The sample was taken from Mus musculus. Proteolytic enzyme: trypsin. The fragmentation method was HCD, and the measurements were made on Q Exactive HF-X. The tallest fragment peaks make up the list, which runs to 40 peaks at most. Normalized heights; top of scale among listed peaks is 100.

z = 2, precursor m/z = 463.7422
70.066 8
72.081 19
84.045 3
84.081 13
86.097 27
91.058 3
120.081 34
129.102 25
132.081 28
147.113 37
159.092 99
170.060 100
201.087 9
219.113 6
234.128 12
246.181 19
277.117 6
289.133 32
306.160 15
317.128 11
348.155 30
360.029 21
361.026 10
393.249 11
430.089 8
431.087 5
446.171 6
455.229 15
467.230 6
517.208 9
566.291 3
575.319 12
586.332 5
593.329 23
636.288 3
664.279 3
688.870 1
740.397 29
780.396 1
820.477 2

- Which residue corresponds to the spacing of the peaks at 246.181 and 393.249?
  Subtraction gives 147.068, which matches the residue mass of phenylalanine (F) (147.068).

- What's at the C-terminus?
  K (lysine).

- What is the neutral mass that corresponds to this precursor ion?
  Neutral mass: 925.470 Da; formula: (m/z − 1.00728) × 2.

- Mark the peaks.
  147.113 y1+; 246.181 y2+; 393.249 y3+; 593.329 y5+; 740.397 y6+; 129.102 y1-H2O+; 575.319 y5-H2O+; 306.160 a2+; 455.229 parent-NH3++; 201.087 internal EA; 219.113 internal AF; 277.117 internal FE; 348.155 internal FEA; 72.081 V immonium; 84.045 E-H2O immonium; 84.081 K-NH3 immonium; 120.081 F immonium; 159.092 W immonium

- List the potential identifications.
  WFEAFVK (secure, 99%)

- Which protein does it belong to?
  DnaJ homolog subfamily C member 2 (Dnajc2, P54103), residues 34 to 40.